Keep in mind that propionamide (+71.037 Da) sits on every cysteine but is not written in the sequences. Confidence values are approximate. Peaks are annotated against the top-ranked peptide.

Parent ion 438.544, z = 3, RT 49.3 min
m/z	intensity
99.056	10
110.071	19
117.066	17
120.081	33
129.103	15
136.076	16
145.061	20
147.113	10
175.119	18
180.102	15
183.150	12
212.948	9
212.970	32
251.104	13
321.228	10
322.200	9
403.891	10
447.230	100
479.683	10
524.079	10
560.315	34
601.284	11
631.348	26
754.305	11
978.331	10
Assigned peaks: 175.12 = y1+, 447.23 = y4+, 560.32 = y5+, 631.35 = y6+, 145.06 = b2+, 754.31 = b7+, 117.07 = a2+, 136.08 = imm(Y)
Best candidate: GSDYLM[Oxidation]ALGSQR
Probability correct: 90%
Calculated mass: 1312.6082 Da
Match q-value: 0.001
Protein: Pyridoxal kinase (PDXK, Q0II59)
Residues whose order the peaks leave open: G1-S2, D3-M6, G9-Q11

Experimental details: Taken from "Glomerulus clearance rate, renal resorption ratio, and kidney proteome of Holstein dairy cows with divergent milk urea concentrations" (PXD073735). The origin of the sample is Bos taurus. Sample conditions: strain: German Holstein; material: kidney cortex and medulla; medium: total mixed ration, 15% crude protein. The peptides come from proteins digested with trypsin. Measured on Q Exactive HF.